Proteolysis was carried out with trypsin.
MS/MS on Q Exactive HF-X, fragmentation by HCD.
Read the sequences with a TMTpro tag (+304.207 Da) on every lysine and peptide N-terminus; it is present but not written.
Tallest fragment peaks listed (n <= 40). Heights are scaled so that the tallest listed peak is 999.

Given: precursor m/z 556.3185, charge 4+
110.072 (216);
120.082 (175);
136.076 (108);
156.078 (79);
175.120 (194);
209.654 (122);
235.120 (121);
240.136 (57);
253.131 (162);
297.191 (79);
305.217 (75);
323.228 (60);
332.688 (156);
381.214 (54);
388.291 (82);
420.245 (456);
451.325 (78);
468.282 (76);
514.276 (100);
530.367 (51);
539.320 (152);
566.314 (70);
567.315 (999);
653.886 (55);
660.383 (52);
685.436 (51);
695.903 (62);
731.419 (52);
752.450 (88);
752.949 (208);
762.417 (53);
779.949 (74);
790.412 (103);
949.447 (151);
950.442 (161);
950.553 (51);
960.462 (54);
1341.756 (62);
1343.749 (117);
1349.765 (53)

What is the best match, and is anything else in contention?
DFPPAAAQVAHQKPH
P(correct): 99%

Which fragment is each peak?
110.072 = imm H; 120.082 = imm F; 156.078 = y1; 235.120 = y2-H2O; 240.136 = int PAA; 253.131 = y2; 305.217 = whole tag; 420.245 = b1; 530.367 = int KP; 539.320 = a2; 567.315 = b2; 660.383 = y9 2+; 685.436 = y3; 695.903 = y10 2+; 731.419 = y11 2+; 779.949 = y12 2+; 950.553 = y5

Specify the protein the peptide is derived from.
Death-associated protein 1 (Dap, Q91XC8), residues 69 to 83.

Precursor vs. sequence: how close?
Theoretical m/z = 556.3136, thus error = +8.8 ppm.

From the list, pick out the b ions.
b1 and b2.

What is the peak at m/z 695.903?
m/z 695.903 represents y10 2+, namely the last 10 residues (AAQVAHQKPH), charge 2+.